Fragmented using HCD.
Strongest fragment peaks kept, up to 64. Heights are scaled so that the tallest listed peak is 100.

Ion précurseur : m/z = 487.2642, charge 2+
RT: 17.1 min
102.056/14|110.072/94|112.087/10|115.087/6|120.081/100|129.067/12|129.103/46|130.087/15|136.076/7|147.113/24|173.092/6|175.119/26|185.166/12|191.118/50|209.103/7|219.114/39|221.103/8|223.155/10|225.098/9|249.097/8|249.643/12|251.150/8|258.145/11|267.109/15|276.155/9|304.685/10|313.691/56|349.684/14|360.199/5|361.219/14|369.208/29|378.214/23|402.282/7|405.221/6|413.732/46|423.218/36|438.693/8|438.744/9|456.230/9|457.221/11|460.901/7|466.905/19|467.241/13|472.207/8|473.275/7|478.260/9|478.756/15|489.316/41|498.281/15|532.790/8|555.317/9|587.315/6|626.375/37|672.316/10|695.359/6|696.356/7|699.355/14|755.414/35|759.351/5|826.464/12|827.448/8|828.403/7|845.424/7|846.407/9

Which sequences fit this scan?
FAEHSVRK [99%]

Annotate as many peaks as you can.
120.081 [Imm-F], 110.072 [Imm-H], 313.691 [y5++], 191.118 [a2], 413.732 [y7++], 129.103 [y1-H2O], 489.316 [y4], 219.114 [b2], 626.375 [y5], 755.414 [y6], 369.208 [y6-H2O++], 147.113 [y1], 378.214 [y6++], 130.087 [y1-NH3], 478.756 [p-NH3++], 267.109 [int(EH)], 102.056 [Imm-E], 826.464 [y7], 304.685 [y5-H2O++], 112.087 [Imm-R-NH3], 478.260 [p-H2O++], 225.098 [int(HS)], 249.097 [int(EH-H2O)], 402.282 [y3], 405.221 [y7-NH3++]